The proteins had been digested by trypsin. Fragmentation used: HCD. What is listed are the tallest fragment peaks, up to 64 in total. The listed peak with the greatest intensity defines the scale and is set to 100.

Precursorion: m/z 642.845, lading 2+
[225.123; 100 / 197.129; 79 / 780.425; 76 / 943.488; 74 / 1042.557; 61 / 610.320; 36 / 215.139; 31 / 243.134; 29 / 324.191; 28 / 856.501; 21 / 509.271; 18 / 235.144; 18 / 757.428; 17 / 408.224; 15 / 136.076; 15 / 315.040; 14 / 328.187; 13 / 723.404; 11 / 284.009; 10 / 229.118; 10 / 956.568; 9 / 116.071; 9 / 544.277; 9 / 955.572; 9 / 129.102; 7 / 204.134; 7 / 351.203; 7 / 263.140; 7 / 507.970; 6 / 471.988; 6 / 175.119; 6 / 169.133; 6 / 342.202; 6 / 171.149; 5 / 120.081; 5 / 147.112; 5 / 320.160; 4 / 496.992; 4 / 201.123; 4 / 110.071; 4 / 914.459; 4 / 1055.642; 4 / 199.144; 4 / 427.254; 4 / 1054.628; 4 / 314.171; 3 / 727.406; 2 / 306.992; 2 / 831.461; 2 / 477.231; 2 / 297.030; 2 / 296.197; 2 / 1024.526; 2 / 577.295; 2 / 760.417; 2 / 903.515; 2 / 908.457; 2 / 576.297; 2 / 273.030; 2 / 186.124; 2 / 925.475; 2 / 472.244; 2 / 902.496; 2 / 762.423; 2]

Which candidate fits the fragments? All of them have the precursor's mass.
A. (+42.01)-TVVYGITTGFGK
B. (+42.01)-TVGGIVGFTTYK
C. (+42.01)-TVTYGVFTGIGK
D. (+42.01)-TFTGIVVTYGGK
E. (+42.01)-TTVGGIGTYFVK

(+42.01)-TVVYGITTGFGK, labeled A.

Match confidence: 99%
Fragment ions: a1 at 116.071; immonium F at 120.081; y1-H2O at 129.102; immonium Y at 136.076; y1 at 147.112; internal VV-CO at 171.149; y2-H2O at 186.124; internal VV at 199.144; y2 at 204.134; a2 at 215.139; b2-H2O at 225.123; internal VY-CO at 235.144; b2 at 243.134; internal VY at 263.140; internal VYG at 320.160; b3-H2O at 324.191; b3 at 342.202; y3 at 351.203; y4 at 408.224; y9++ at 472.244; y5 at 509.271; b5-H2O at 544.277; y6 at 610.320; y7 at 723.404; y8 at 780.425; y9-H2O at 925.475; y9 at 943.488; y10 at 1042.557